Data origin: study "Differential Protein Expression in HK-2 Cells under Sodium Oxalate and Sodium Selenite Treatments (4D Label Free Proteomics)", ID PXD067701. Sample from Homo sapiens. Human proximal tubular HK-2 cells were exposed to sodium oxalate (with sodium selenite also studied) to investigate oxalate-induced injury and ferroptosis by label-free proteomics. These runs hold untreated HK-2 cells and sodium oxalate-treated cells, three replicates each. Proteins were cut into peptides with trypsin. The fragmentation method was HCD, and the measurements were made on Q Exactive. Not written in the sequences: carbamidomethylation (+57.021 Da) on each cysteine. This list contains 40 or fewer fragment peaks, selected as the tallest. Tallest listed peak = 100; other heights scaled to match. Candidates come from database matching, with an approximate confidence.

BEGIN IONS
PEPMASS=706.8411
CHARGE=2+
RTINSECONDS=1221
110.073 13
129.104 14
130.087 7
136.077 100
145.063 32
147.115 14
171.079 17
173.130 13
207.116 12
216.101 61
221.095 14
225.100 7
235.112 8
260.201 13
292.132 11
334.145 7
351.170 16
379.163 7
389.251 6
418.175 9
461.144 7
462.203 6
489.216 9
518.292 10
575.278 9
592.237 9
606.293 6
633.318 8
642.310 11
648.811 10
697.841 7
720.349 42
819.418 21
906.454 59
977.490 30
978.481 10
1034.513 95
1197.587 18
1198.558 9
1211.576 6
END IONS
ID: SGAYGASVSDEELK 99%
Calculated monoisotopic mass: 1411.6467 Da
Error: +14.8 ppm
Intensity explained: 81%
Backbone bonds with an ion: 11 of 13
Protein: MICOS complex subunit MIC19 (CHCHD3, Q9NX63)
Organism: Homo sapiens
Observed mass: 1411.668 Da
Termini: one end was not made by the enzyme
Matched peaks: y1-18 = 129.104, y1-17 = 130.087, imm Y = 136.077, b2 = 145.063, y1 = 147.115, int. AY-28 = 207.116, b3 = 216.101, int. YG = 221.095, int. AY = 235.112, y2 = 260.201, int. GAY = 292.132, a4 = 351.170, b4 = 379.163, b5-18 = 418.175, b6-18 = 489.216, y4 = 518.292, y5 = 633.318, parent-18^2 = 697.841, y6 = 720.349, y7 = 819.418, y8 = 906.454, y9 = 977.490, y10 = 1034.513, y11 = 1197.587